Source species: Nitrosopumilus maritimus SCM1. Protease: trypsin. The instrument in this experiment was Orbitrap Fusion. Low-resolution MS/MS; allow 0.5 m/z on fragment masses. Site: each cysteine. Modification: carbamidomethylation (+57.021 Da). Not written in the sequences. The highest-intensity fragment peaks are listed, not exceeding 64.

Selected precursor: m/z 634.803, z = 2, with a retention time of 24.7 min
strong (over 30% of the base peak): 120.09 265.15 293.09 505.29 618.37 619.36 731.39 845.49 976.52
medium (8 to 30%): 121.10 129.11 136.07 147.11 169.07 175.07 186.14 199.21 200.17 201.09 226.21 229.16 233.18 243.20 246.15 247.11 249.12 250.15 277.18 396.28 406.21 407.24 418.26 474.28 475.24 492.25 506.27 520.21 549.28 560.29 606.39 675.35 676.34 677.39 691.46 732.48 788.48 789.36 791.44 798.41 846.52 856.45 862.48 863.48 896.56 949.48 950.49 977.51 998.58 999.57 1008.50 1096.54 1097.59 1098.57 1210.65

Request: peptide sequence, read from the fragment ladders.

Precursor (2+) at m/z 634.803: neutral mass 1267.591 Da.

y series, C-terminal residue first, counted from water plus a proton (19.018):
y1 175.07: +156.05 = R
y3 418.26: +243.19 = maybe D + K/Q, or E + N, or G + W, or R + S; order not shown
y4 505.29: +87.03 = S
y5 618.37: +113.08 = L/I
y6 731.39: +113.02 = L/I
y7 845.49: +114.10 = N
y8 976.52: +131.03 = M
From: last y ion; to: whole peptide (MH+); difference: 292.08 = maybe E + Y; order not shown

So far the sequence reads <gap 292.08>MNLLS<gap 243.19>R, with masses in place of the unread parts. L is written for L/I.

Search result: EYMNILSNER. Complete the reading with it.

Gap 292.08 -> EY (292.106)
Gap 243.19 -> NE (243.086)
Its calculated mass is 1267.587 Da, and the precursor gives 1267.591.

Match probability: 0.99
Annotated peaks: 136.07 (immonium Y), 175.07 (y1+), 265.15 (a2+), 293.09 (b2+), 396.28 (a3+), 406.21 (b3-H2O+), 418.26 (y3+), 505.29 (y4+), 506.27 (y4+ iso1), 520.21 (b4-H2O+), 618.37 (y5+), 619.36 (y5+ iso1), 731.39 (y6+), 732.48 (y6+ iso1), 845.49 (y7+), 846.52 (y7+ iso1), 976.52 (y8+), 977.51 (y8+ iso1)